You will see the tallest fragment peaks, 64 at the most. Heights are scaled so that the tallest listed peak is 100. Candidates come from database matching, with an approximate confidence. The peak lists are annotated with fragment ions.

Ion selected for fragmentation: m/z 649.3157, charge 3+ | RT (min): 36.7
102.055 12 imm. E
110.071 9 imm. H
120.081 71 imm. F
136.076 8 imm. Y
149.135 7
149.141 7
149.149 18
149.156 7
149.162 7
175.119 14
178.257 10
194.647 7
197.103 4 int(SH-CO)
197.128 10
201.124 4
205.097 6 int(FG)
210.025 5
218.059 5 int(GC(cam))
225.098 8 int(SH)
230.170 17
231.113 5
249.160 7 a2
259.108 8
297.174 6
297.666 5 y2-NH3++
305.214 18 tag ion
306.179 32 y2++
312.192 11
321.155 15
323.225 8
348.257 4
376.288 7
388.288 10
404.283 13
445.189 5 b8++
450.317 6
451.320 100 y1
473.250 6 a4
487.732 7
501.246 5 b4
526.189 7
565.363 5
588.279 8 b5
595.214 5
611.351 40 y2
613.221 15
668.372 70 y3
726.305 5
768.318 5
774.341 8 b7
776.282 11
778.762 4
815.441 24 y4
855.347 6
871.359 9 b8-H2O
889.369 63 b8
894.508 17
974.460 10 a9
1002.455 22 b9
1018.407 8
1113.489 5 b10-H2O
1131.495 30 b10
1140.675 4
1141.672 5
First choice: IYSHSGEDIEFGC(cam)K(tmtpro) - 99%
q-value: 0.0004 | Stretches of unproven order: I1-H4, G6-E7

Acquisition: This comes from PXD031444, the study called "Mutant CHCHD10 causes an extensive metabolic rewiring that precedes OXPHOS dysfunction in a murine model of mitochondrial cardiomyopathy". The specimen is from Mus musculus. Conditions of this sample: material: heart. Digestion of the proteins employed trypsin. MS instrument: Orbitrap Fusion Lumos | fragmentation: HCD.